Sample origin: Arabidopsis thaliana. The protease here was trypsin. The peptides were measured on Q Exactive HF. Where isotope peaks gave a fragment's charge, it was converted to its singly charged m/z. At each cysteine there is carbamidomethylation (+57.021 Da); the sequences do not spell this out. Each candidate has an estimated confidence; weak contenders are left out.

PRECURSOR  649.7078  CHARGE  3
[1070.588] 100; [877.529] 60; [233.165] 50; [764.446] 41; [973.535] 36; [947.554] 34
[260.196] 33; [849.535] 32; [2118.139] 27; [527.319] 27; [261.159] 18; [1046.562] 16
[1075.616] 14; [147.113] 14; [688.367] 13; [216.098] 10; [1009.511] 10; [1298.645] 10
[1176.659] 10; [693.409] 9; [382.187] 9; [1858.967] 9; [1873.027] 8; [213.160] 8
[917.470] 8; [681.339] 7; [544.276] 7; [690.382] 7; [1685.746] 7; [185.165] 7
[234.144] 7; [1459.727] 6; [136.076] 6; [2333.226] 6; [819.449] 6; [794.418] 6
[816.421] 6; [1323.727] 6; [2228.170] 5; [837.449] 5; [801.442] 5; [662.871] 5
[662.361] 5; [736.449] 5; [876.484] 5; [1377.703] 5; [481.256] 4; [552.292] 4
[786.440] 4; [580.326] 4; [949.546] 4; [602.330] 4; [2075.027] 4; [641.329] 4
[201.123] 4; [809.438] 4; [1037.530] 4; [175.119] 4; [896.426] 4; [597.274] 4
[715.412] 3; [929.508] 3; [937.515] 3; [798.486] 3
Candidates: {"RLFYLALPPSVYPPVSK": "confident"}
Modified residues: none
Elemental formula: C96H147N21O22
Monoisotopic mass: 1946.1030 Da
Mass error: -0.7 ppm
Bond coverage: 10 of 16
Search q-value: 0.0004
Precursor neutral mass: 1946.102 Da
Peak identities: 136.076 is imm Y | 147.113 is y1 | 234.144 is y2 | 527.319 is y5 | 544.276 is int. PPSVY | 580.326 is b4 | 641.329 is int. PPSVYP | 690.382 is y6 | 693.409 is b5 | 736.449 is a6 | 764.446 is b6 | 849.535 is a7 | 876.484 is y8 | 877.529 is b7 | 973.535 is y9 | 1070.588 is y10